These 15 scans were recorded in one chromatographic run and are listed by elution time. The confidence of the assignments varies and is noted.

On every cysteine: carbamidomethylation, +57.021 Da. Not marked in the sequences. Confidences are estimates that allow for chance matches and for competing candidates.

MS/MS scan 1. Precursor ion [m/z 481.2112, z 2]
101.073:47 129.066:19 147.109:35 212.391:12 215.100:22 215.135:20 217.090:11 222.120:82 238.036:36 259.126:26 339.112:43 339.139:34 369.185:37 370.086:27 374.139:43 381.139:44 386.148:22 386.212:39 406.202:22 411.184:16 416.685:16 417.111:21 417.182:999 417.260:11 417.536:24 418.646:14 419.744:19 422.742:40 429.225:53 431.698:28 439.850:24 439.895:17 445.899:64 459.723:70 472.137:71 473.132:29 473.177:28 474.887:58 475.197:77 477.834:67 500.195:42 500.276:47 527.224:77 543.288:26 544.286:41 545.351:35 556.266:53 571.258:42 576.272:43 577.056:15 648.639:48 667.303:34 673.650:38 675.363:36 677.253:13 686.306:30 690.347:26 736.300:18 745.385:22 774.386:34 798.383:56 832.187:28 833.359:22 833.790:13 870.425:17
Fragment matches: 576.27 y(6) | 736.30 y(7) +C | 833.36 y(8) +P | 417.18 y(8)^2 | 129.07 b(2) +GA | 386.15 b(4) +PC | 473.18 b(5) +S
Sequences that fit:
#1 GAPCSDAAGR, 90%
Elemental formula: C36H60N14O15S; Calculated monoisotopic mass: 960.4083 Da

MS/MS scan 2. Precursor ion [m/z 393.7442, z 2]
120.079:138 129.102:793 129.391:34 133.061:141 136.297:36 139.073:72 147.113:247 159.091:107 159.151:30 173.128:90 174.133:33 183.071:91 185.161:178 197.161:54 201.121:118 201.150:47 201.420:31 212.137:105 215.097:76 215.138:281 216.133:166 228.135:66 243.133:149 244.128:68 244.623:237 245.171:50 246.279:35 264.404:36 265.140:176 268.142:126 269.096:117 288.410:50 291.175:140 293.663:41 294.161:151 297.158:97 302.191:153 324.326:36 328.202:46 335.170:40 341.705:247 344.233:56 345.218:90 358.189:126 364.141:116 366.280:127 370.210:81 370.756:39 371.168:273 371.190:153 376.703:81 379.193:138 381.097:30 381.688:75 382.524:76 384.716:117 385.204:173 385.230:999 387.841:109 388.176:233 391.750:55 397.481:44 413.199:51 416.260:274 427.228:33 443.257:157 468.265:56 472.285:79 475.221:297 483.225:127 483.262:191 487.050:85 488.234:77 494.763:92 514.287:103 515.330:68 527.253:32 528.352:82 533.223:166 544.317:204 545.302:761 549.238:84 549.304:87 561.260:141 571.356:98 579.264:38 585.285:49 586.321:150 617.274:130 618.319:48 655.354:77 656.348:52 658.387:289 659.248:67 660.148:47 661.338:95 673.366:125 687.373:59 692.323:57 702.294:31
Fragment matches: 147.11 y(1) +K | 443.26 y(5) | 571.36 y(6) +K | 658.39 y(7) +S | 216.13 b(2) +KS | 344.23 b(3) +K | 472.29 b(5) +GA | 129.10 y(1)-H2O | 201.12 y(2)-NH3 | 228.14 b(5)-NH3^2 | 385.23 prec-NH3^2
Sequences that fit:
#1 KSKGAPAK, 75%
#2 KLEAGIR, 10%
The fragments do not clearly separate these candidates.

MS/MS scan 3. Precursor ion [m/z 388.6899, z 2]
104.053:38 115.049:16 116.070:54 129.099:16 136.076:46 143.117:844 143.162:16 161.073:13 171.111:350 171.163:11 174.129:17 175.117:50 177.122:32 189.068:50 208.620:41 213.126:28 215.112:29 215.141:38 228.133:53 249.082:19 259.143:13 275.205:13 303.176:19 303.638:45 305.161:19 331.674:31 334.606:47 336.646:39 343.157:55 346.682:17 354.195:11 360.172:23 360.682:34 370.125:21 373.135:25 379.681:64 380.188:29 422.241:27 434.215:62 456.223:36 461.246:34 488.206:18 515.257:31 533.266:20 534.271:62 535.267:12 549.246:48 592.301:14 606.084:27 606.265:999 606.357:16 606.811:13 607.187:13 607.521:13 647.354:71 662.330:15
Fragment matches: 175.12 y(1) +R | 434.22 y(3) +CV | 549.25 y(4) +D | 606.27 y(5) +G | 303.64 y(5)^2 | 360.17 y(6)^2 +I | 171.11 b(2) +GI | 228.13 b(3) +G | 343.16 b(4) +D | 143.12 a(2) | 379.68 prec-H2O^2
Sequences that fit:
#1 GIGDCVR, 98%
Elemental formula: C30H53N11O11S; Calculated monoisotopic mass: 775.3647 Da

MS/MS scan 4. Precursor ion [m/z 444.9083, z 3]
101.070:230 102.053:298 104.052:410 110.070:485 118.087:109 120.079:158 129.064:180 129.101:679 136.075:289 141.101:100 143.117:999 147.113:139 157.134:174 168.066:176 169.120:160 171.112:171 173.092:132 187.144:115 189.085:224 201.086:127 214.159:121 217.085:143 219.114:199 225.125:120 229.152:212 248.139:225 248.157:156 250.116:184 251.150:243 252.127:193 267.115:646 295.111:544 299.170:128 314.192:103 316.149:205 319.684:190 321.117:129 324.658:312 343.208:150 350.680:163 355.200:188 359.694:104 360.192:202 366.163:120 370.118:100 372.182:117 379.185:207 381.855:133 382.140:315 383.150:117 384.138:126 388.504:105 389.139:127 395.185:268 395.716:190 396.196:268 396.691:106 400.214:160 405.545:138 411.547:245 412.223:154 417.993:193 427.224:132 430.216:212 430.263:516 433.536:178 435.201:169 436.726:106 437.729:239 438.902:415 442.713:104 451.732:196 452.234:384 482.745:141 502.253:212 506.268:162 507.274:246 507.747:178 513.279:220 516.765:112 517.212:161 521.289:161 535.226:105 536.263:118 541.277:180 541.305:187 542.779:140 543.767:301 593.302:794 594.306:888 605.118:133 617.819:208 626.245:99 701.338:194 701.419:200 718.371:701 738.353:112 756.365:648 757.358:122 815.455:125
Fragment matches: 147.11 y(1) +K | 594.31 y(6) | 452.23 y(9)^2 +HAT | 189.09 b(2) +TS | 430.26 b(4) +KL | 319.68 b(6)^2 +HA | 129.10 y(1)-H2O | 299.17 b(3)-H2O | 412.22 b(8)-NH3^2 | 541.28 b(11)-H2O^2 | 438.90 prec-H2O^3 | 110.07 Imm-H
Sequences that fit:
#1 TSKLHATTSTASK, 50%
#2 HLGGHEGTIPSKV at M+1, 10%
The fragments do not clearly separate these candidates.
Likely interfering peptide: MYSYPAR (2+, m/z 444.21): 295.11 b(2) | 343.21 y(3) | 382.14 b(3) | 506.27 y(4) | 593.30 y(5) | 756.37 y(6)

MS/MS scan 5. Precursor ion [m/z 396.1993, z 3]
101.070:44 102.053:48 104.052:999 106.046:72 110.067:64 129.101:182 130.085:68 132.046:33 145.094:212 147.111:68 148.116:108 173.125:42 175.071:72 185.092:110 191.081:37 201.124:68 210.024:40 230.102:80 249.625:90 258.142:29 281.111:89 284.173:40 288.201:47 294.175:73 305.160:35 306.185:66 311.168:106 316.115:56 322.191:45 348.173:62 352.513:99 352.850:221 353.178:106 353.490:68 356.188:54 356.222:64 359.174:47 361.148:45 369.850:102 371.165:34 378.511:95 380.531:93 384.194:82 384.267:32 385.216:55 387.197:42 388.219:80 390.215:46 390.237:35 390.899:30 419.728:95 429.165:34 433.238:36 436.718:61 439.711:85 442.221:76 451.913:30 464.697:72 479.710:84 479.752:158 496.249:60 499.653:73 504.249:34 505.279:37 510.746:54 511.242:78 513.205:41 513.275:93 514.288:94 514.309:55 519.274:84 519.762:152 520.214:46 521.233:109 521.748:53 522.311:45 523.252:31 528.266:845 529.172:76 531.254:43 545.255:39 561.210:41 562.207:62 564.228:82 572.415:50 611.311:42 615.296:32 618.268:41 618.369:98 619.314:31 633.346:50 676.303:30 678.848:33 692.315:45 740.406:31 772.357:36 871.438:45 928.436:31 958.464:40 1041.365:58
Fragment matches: 147.11 y(1) +K | 284.17 y(2) +H | 385.22 y(3) +T | 513.28 y(4) +Q | 740.41 y(6) +NI | 871.44 y(7) +M | 958.46 y(8) +S | 479.75 y(8)^2 | 528.27 y(9)^2 +P | 352.51 y(9)^3 | 561.21 b(5) | 129.10 y(1)-H2O | 130.09 y(1)-NH3 | 496.25 y(4)-NH3 | 519.76 y(9)-NH3^2 | 429.17 b(4)-H2O | 356.19 int. NIQ | 359.17 int. MNI | 101.07 Imm-Q | 104.05 Imm-M
Sequences that fit:
#1 MPSMNIQTHK, 90%
Elemental formula: C49H83N15O15S2; Calculated monoisotopic mass: 1185.5634 Da

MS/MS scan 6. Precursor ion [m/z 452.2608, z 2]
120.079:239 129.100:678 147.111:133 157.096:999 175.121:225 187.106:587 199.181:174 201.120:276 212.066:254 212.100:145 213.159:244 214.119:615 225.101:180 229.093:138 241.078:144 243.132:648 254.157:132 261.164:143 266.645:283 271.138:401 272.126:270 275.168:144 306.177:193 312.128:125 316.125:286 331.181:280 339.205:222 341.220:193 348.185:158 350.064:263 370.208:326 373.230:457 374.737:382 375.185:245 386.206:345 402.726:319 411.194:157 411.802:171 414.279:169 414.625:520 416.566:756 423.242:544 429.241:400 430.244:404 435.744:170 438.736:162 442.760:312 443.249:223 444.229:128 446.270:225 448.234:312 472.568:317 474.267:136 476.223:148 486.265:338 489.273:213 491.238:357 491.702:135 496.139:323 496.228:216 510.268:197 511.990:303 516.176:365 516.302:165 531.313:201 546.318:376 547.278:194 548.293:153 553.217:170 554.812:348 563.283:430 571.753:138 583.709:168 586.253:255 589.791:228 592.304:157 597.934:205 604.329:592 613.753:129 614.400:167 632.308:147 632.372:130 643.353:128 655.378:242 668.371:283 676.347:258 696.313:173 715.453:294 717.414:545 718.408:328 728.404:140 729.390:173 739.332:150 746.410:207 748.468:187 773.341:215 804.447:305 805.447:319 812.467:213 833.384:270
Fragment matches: 147.11 y(1) +K | 275.17 y(2) +Q | 491.24 y(4) +SE | 604.33 y(5) +L | 717.41 y(6) +L | 804.45 y(7) +S | 402.73 y(7)^2 | 187.11 b(2) +VS | 129.10 y(1)-H2O | 386.21 y(3)-H2O | 443.25 prec-H2O^2
Sequences that fit:
#1 VSLLSEQK, 90%
Elemental formula: C39H70N10O14; Calculated monoisotopic mass: 902.5073 Da
Likely interfering peptide: GVNVSALSR (2+, m/z 451.76): 157.10 b(2) | 271.14 b(3) | 370.21 b(4) | 446.27 y(4) | 632.37 y(6) | 746.41 y(7)

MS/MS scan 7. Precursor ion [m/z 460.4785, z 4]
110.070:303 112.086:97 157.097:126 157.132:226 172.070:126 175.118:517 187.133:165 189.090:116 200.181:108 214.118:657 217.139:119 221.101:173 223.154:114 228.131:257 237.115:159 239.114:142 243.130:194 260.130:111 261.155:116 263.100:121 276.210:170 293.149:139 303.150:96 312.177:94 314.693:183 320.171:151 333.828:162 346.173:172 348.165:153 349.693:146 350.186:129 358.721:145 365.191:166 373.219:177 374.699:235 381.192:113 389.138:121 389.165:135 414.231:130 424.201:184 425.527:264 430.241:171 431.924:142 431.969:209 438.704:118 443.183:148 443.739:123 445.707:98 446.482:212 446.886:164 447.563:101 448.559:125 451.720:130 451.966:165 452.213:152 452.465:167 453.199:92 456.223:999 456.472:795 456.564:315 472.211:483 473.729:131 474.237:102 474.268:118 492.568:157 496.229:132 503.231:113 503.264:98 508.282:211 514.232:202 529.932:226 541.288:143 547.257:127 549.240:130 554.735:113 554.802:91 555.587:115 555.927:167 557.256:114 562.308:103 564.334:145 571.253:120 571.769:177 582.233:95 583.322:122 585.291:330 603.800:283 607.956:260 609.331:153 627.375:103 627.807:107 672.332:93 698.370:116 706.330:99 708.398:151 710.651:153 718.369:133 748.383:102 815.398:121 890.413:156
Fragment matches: 175.12 y(1) +R | 312.18 y(2) +H | 472.21 y(3) +C | 585.29 y(4) +L | 293.15 y(4)^2 | 698.37 y(5) +L | 349.69 y(5)^2 | 547.26 y(8)^2 +EEH | 603.80 y(9)^2 +L | 672.33 y(10)^2 +H | 448.56 y(10)^3 | 529.93 y(12)^3 +IM | 365.19 b(3) +NHI | 496.23 b(4) +M | 571.25 b(9)^2 | 627.81 b(10)^2 +L | 456.56 b(11)^3 +L | 555.59 b(13)^3 +CH | 473.73 y(7)-H2O^2 | 474.24 y(7)-NH3^2 | 348.17 b(3)-NH3 | 456.22 prec-NH3^4 | 110.07 Imm-H | 112.09 Imm-R-NH3 | 456.47 prec-NH3^4 iso1
Sequences that fit:
#1 NHIMHLEEHLLCHR, 99%
Elemental formula: C78H123N27O21S2; Calculated monoisotopic mass: 1837.8828 Da
Likely interfering peptide: VNVTGIYR (2+, m/z 461.26): 214.12 b(2) | 414.23 b(4) | 508.28 y(4) | 609.33 y(5) | 708.40 y(6)

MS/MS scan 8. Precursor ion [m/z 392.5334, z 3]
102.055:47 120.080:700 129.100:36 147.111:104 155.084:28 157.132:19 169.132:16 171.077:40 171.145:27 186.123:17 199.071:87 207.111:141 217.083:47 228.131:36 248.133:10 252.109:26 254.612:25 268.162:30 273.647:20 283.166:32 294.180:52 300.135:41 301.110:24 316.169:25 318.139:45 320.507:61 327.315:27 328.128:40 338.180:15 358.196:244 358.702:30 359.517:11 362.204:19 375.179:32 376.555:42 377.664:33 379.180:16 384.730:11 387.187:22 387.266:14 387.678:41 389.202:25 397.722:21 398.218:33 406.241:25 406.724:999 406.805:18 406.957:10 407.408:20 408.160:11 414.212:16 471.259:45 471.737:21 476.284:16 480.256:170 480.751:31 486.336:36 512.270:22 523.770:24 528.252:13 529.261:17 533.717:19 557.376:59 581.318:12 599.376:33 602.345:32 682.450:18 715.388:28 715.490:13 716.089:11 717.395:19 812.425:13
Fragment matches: 147.11 y(1) +K | 294.18 y(2) +F | 715.39 y(6) | 358.20 y(6)^2 | 406.72 y(7)^2 +P | 480.26 y(8)^2 +F | 320.51 y(8)^3 | 523.77 y(9)^2 +S | 217.08 b(2) +ES | 414.21 y(3)-NH3 | 528.25 y(4)-NH3 | 398.22 y(7)-NH3^2 | 471.74 y(8)-NH3^2 | 199.07 b(2)-H2O | 102.06 a(1) | 228.13 int. LN | 252.11 int. NH | 268.16 int. PGL | 120.08 Imm-F
Sequences that fit:
#1 ESFPGLNHFK, 99%
Elemental formula: C55H78N14O15; Calculated monoisotopic mass: 1174.5771 Da

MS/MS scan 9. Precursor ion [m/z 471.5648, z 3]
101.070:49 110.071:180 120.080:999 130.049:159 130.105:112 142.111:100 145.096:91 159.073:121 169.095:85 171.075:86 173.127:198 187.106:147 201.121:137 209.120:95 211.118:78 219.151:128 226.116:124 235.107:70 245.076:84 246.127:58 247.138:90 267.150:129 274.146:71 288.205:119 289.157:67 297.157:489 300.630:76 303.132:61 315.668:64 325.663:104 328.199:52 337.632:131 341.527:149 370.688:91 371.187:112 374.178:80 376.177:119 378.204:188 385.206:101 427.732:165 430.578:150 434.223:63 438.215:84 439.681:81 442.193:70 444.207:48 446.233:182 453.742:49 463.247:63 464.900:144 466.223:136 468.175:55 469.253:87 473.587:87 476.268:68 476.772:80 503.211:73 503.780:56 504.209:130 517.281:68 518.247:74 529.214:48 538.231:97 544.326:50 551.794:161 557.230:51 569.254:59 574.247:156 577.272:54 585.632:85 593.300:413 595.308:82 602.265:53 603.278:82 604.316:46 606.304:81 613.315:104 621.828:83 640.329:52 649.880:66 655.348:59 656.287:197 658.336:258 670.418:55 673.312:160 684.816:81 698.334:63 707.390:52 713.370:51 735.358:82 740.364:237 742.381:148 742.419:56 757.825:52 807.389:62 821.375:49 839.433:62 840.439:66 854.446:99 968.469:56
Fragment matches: 446.23 y(4) | 593.30 y(5) +F | 297.16 y(5)^2 | 740.36 y(6) +F | 370.69 y(6)^2 | 839.43 y(7) +V | 968.47 y(8) +E | 159.07 b(2) +AS | 574.25 b(6) | 673.31 b(7) +V | 656.29 b(7)-NH3 | 120.08 Imm-F | 840.44 y(7) iso1
Sequences that fit:
#1 ASNTAEVFFDGVR, 99%
Elemental formula: C62H93N17O21; Calculated monoisotopic mass: 1411.6732 Da

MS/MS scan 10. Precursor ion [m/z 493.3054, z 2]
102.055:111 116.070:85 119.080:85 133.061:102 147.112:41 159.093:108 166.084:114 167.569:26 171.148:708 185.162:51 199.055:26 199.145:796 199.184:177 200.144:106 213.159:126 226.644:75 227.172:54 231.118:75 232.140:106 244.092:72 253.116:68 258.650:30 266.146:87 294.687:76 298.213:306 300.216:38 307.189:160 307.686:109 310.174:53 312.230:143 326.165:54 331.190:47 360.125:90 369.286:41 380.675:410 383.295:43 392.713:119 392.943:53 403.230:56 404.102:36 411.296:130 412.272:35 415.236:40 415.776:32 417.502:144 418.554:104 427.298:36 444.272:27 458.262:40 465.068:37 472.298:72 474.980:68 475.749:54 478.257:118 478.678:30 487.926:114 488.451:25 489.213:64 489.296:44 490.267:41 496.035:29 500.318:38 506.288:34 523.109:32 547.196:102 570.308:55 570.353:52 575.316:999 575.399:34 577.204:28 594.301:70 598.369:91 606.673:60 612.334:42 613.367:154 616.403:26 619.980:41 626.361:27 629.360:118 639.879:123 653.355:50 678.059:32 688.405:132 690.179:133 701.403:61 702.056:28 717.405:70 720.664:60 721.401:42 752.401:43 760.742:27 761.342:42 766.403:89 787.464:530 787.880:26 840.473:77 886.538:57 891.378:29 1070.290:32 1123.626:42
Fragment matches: 147.11 y(1) +K | 688.41 y(8) | 787.46 y(9) +V | 886.54 y(10) +V | 199.15 b(2) +VV | 298.21 b(3) +V | 171.15 a(2)
Sequences that fit:
#1 VVVVGTAGVGK, 90%
Elemental formula: C44H80N12O13; Calculated monoisotopic mass: 984.5968 Da

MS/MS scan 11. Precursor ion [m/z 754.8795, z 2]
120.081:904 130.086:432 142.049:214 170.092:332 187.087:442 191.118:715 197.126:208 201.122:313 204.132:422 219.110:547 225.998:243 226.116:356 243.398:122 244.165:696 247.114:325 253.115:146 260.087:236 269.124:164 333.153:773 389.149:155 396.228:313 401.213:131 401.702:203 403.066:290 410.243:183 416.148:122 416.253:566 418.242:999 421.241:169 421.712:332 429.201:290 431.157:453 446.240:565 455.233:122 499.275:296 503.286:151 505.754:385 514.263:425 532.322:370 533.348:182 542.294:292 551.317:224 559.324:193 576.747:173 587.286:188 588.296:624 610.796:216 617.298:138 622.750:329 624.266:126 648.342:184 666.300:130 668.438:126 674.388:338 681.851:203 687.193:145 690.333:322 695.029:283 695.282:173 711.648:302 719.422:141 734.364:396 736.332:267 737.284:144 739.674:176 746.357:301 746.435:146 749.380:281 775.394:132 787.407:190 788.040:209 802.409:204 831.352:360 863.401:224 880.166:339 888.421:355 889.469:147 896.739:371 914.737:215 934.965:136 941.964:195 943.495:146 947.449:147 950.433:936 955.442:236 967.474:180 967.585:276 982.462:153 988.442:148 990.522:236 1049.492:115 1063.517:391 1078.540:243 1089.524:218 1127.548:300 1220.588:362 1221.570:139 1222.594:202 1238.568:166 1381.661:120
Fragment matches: 503.29 y(4) | 734.36 y(6) +AC | 863.40 y(7) +E | 950.43 y(8) +S | 1063.52 y(9) +L | 219.11 b(2) +FA | 333.15 b(3) +N | 446.24 b(4) +I | 559.32 b(5) +L | 775.39 b(7) +SE | 542.29 b(5)-NH3 | 988.44 b(9)-H2O | 191.12 a(2) | 418.24 a(4) | 746.36 prec-NH3^2 | 120.08 Imm-F
Sequences that fit:
#1 FANILSEACSLQR, 99%
Elemental formula: C64H105N19O21S; Calculated monoisotopic mass: 1507.7453 Da

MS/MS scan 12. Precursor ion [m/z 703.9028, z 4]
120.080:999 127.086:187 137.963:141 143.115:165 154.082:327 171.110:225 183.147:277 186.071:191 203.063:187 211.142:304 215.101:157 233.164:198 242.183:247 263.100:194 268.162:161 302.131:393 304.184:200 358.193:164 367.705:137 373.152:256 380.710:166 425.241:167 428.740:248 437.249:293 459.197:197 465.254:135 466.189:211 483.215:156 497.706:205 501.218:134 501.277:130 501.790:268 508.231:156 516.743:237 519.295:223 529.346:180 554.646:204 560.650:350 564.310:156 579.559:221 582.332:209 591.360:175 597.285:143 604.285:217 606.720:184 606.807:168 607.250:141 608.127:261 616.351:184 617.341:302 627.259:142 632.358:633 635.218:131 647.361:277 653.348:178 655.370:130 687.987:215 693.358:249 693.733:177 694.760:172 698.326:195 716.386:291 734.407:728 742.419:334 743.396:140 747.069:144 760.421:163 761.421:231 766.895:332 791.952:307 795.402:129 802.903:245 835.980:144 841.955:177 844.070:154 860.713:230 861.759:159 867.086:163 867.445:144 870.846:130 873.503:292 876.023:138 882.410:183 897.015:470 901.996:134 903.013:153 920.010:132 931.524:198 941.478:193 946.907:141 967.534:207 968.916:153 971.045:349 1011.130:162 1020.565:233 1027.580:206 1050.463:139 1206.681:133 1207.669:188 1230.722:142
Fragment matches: 632.36 y(6) | 760.42 y(7) +Q | 380.71 y(7)^2 | 873.50 y(8) +L | 437.25 y(8)^2 | 1020.57 y(9) +F | 1230.72 y(11) +PI | 693.73 y(20)^3 | 508.23 b(4) | 734.41 b(6) +LL | 367.71 b(6)^2 | 791.95 b(15)^2 | 560.65 b(16)^3 +P | 897.02 b(17)^2 +I | 647.36 b(18)^3 +F | 358.19 y(3)-NH3 | 742.42 y(7)-H2O | 743.40 y(7)-NH3 | 428.74 y(8)-NH3^2 | 501.79 y(9)-H2O^2 | 716.39 b(6)-H2O | 120.08 Imm-F
Sequences that fit:
#1 KSEYLLPVAPSKPTAPIFLQGLSDLK, 90%
Elemental formula: C132H214N30O37; Calculated monoisotopic mass: 2811.5786 Da

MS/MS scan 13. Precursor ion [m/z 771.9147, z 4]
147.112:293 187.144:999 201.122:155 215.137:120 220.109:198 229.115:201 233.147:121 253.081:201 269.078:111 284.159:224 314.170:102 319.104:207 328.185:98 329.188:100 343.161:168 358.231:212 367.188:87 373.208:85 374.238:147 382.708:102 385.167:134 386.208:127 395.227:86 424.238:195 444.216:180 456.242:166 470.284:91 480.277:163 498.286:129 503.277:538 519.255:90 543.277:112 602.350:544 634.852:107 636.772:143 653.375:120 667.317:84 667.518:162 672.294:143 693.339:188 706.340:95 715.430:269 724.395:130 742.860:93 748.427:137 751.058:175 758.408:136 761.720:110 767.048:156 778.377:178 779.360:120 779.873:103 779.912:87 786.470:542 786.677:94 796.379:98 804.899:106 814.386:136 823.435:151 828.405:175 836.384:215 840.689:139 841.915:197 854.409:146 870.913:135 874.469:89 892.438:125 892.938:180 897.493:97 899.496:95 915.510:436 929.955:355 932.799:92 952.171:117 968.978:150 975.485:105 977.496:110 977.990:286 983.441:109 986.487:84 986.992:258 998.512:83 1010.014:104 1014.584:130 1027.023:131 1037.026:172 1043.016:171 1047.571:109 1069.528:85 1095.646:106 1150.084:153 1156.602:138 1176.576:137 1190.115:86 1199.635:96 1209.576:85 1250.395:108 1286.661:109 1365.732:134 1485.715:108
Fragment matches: 147.11 y(1) +K | 374.24 y(3) +NL | 503.28 y(4) +E | 602.35 y(5) +V | 715.43 y(6) +I | 786.47 y(7) +A | 915.51 y(8) +E | 1014.58 y(9) +V | 1047.57 y(20)^2 | 215.14 b(2) +TL | 929.96 b(19)^2 | 986.49 b(20)^2 +L | 1150.08 b(23)^2 +VVE | 897.49 y(8)-H2O | 1095.65 y(10)-H2O | 874.47 y(16)-H2O^2 | 1190.12 y(23)-H2O^2 | 284.16 b(3)-H2O | 498.29 b(5)-H2O | 977.50 b(20)-H2O^2 | 1027.02 b(21)-H2O^2 | 187.14 a(2) | 314.17 int. EAI | 328.19 int. DLV | 343.16 int. VEN | 373.21 int. STIA | 456.24 int. IVEN
Sequences that fit:
#1 TLSTIATSTDAASVVHSTDLVVEAIVENLK, 90%
Elemental formula: C133H226N34O49; Calculated monoisotopic mass: 3083.6238 Da

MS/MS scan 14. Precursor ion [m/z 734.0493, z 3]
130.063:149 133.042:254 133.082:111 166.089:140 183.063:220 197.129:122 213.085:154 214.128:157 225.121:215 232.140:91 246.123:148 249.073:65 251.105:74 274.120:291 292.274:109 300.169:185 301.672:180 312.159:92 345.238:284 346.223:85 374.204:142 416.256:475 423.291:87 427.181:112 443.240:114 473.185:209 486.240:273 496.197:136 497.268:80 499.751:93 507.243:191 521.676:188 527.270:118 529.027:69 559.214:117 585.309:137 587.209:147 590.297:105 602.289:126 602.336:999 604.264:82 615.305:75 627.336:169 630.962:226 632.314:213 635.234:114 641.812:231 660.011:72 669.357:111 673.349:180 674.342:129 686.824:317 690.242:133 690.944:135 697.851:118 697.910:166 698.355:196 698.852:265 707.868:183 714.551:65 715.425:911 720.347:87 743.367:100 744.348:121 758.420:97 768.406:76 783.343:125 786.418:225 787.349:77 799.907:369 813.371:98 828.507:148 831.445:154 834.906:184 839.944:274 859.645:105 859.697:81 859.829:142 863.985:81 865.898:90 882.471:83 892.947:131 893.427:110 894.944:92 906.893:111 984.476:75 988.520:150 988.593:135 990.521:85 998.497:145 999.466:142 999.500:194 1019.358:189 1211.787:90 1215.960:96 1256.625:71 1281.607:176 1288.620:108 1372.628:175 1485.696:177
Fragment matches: 232.14 y(2) +GR | 416.26 y(4) +AI | 602.34 y(5) +W | 301.67 y(5)^2 | 715.43 y(6) +L | 828.51 y(7) +L | 988.52 y(8) +C | 707.87 y(12)^2 | 673.35 b(6) | 786.42 b(7) +I | 998.50 b(9) +PD | 1372.63 b(12) +VDC | 1485.70 b(13) +L | 214.13 y(2)-H2O | 585.31 y(5)-NH3 | 698.85 y(12)-H2O^2 | 768.41 b(7)-H2O | 758.42 a(7) | 427.18 int. PDVD | 587.21 int. PDVDC | 133.04 Imm-C(cam)
Sequences that fit:
#1 LPVMTMIPDVDCLLWAIGR, 99%
Elemental formula: C99H162N24O26S3; Calculated monoisotopic mass: 2199.1254 Da

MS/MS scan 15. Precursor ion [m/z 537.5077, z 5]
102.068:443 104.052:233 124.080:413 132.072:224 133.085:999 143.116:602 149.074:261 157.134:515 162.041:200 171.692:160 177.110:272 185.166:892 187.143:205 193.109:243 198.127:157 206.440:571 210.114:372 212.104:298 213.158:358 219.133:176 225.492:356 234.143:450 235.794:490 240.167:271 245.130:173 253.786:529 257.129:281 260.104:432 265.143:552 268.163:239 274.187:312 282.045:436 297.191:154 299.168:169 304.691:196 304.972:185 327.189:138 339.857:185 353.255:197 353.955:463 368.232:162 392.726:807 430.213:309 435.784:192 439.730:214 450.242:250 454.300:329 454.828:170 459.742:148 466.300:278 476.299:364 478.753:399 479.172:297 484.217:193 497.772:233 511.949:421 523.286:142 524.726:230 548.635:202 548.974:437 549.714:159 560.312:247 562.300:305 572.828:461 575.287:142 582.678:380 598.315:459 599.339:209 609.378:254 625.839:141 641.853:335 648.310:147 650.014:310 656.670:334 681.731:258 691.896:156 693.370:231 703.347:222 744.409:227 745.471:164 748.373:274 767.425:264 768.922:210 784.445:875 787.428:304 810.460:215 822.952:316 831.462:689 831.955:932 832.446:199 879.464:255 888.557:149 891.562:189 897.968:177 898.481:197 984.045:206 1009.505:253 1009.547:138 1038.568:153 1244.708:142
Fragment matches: 274.19 y(2) +VR | 784.45 y(6) | 392.73 y(6)^2 | 625.84 y(10)^2 | 767.43 y(13)^2 +AVL | 511.95 y(13)^3 | 831.46 y(14)^2 +Q | 598.32 y(15)^3 +M | 1038.57 y(18)^2 +LGL | 213.16 b(2) +LV | 454.30 b(5) +LAG | 891.56 b(10) | 822.95 y(14)-NH3^2 | 185.17 a(2) | 212.10 int. GGP | 268.16 int. GPL | 299.17 int. QAV | 430.21 int. GLMQ | 104.05 Imm-M
Sequences that fit:
#1 LVLAGGPLGLMQAVLDHTIPYLHVR, 90%
Elemental formula: C124H203N33O31S; Calculated monoisotopic mass: 2682.5043 Da

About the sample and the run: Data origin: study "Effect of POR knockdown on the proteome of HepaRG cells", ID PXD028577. Material from Homo sapiens was analysed. Conditions of this sample: strain: HepaRG; material: differentiated HepaRG cells. Protein cleavage by trypsin. Instrument used: 6550 iFunnel Q-TOF LC/MS.